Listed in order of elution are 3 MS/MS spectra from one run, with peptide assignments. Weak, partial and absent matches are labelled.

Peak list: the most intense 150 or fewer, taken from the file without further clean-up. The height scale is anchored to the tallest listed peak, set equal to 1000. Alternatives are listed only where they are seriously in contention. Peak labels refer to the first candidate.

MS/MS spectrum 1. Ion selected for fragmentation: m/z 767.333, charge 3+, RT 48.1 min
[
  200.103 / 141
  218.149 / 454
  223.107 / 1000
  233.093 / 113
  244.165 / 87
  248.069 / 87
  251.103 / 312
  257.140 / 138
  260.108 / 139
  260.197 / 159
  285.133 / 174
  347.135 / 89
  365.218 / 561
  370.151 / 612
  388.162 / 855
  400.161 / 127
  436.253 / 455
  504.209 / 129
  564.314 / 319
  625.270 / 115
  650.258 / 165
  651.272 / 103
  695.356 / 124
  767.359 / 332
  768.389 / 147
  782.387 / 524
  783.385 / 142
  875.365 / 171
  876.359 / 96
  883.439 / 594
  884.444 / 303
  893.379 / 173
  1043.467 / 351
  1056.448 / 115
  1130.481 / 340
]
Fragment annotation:
m/z 218.149: y2 +AK
m/z 365.218: y3 +F
m/z 436.253: y4 +A
m/z 564.314: y5 +Q
m/z 251.103: b2 +SY
m/z 388.162: b3 +H
m/z 233.093: b2-H2O
m/z 370.151: b3-H2O
m/z 223.107: a2
m/z 200.103: internal QA
m/z 260.108: internal VC[+57.0215]
ID: SYHYENYADVC[+57.0215]VSM[+15.9949]QAFAK at M+1
Match confidence: toss-up
Alternative assignments: SYH[+15.9949]YENYADVC[+57.0215]VSMQAFAK at M+1, long shot
The peaks do not settle the modification site.

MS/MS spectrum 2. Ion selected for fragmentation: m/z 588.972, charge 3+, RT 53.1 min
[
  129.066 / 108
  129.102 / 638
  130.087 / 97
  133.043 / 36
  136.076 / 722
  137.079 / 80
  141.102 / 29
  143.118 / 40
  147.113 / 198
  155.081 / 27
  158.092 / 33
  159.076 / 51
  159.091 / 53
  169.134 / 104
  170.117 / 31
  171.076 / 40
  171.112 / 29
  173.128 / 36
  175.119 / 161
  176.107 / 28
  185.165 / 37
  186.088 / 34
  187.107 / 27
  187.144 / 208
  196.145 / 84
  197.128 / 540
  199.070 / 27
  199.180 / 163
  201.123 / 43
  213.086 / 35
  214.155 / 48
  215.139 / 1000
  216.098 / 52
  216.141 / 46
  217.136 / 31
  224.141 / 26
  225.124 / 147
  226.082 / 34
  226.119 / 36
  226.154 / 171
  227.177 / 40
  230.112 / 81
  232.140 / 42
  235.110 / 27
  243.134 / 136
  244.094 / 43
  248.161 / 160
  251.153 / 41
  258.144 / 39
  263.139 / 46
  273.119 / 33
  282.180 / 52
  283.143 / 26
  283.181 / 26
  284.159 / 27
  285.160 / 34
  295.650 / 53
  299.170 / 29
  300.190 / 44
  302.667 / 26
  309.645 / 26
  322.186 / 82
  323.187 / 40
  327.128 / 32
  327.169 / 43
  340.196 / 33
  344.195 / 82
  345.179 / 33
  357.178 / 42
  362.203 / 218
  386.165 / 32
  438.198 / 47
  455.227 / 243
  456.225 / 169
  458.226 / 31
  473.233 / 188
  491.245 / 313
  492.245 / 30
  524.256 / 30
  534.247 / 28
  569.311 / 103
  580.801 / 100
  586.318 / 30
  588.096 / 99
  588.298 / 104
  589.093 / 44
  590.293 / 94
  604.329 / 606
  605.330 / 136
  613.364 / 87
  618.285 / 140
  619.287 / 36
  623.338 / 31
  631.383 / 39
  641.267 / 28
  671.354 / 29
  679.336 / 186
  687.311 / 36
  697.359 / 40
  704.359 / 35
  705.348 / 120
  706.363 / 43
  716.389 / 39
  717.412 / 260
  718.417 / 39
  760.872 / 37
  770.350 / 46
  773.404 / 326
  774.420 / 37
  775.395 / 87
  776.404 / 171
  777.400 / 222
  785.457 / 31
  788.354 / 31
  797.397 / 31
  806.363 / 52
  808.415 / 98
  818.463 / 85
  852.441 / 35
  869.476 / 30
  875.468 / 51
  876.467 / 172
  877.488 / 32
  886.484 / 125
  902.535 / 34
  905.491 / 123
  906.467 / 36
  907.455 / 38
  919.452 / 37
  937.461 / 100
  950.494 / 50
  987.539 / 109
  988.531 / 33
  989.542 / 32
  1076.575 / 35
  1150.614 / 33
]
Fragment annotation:
m/z 147.113: y1 +K
m/z 362.203: y3 +SQ
m/z 491.245: y4 +E
m/z 604.329: y5 +L
m/z 302.667: y5++
m/z 797.397: y13++
m/z 171.112: b2 +LG
m/z 129.102: y1-H2O
m/z 130.087: y1-NH3
m/z 258.144: y2-NH3
m/z 344.195: y3-H2O
m/z 345.179: y3-NH3
m/z 473.233: y4-H2O
m/z 586.318: y5-H2O
m/z 143.118: a2
m/z 492.245: y4 isotope
m/z 605.330: y5 isotope
ID: LGEETKAQRM[+15.9949]LESQK at M+1
Match confidence: very likely
Alternative assignments: none

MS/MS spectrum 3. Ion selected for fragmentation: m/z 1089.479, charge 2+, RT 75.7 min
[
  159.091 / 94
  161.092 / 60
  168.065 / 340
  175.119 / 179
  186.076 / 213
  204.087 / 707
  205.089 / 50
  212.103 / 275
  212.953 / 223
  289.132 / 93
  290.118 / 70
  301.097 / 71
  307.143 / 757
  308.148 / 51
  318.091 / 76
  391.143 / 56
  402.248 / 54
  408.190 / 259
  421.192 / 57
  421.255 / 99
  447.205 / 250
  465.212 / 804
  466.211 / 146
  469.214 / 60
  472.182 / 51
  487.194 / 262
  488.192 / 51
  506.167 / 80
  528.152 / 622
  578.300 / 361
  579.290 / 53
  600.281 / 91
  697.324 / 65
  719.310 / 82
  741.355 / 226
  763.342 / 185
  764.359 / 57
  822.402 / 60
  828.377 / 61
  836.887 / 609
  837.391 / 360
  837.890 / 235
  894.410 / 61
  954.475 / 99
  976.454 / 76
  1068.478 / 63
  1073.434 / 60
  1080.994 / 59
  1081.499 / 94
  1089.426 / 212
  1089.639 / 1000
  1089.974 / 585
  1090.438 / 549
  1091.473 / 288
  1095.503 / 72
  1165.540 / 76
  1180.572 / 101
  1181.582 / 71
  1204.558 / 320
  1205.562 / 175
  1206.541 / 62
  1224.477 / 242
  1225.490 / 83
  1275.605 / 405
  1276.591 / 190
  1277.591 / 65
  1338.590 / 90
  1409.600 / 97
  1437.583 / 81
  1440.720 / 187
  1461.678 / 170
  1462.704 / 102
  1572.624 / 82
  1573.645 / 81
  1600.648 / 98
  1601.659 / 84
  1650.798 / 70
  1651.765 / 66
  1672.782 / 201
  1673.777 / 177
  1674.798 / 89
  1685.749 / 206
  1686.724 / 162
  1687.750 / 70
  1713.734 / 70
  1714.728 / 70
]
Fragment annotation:
m/z 307.143: y2 +C[+57.0215]K
m/z 408.190: y3 +T
m/z 465.212: y4 +G
m/z 578.300: y5 +I
m/z 741.355: y6 +Y
m/z 954.475: y8 +NV
m/z 1091.473: y9 +D[+21.9819]
m/z 1204.558: y10 +L
m/z 1275.605: y11 +A
m/z 1461.678: y12 +W
m/z 1672.782: y14 +PN
m/z 836.887: y14++
m/z 894.410: y15++ +D
m/z 391.143: b4
m/z 506.167: b5 +D
m/z 1224.477: b11
m/z 1437.583: b13 +NV
m/z 1600.648: b14 +Y
m/z 1713.734: b15 +I
m/z 289.132: y2-H2O
m/z 290.118: y2-NH3
m/z 447.205: y4-H2O
m/z 822.402: y7-H2O
m/z 828.377: y14-NH3++
m/z 161.092: a2
m/z 1409.600: a13
m/z 1685.749: a15
m/z 212.103: internal PN
m/z 318.091: internal SDD
m/z 719.310: internal PNWALD[+21.9819]
m/z 159.091: W immonium
m/z 308.148: y2 isotope
m/z 466.211: y4 isotope
m/z 837.391: y14++ isotope
m/z 837.890: y14++ 2nd isotope
m/z 1205.562: y10 isotope
m/z 1225.490: b11 isotope
m/z 1601.659: b14 isotope
m/z 1673.777: y14 isotope
m/z 1714.728: b15 isotope
ID: TSSDDPNWALDNVYIGTC[+57.0215]K, carrying a sodium ion in place of a proton (+21.982 Da) at an undetermined site
Match confidence: very likely
Alternative assignments: none

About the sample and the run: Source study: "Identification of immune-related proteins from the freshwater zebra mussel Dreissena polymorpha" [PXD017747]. Material from Dreissena polymorpha was analysed. Hemolymph centrifuged into hemocytes (Tri-reagent extraction) and plasma (acetone precipitation); short SDS-PAGE migration, single band, trypsin digestion; nanoLC C18 90 min gradient, Q Exactive HF data-dependent Top20, spectral counting. The peptides result from digestion with trypsin. Spectra from Q Exactive HF.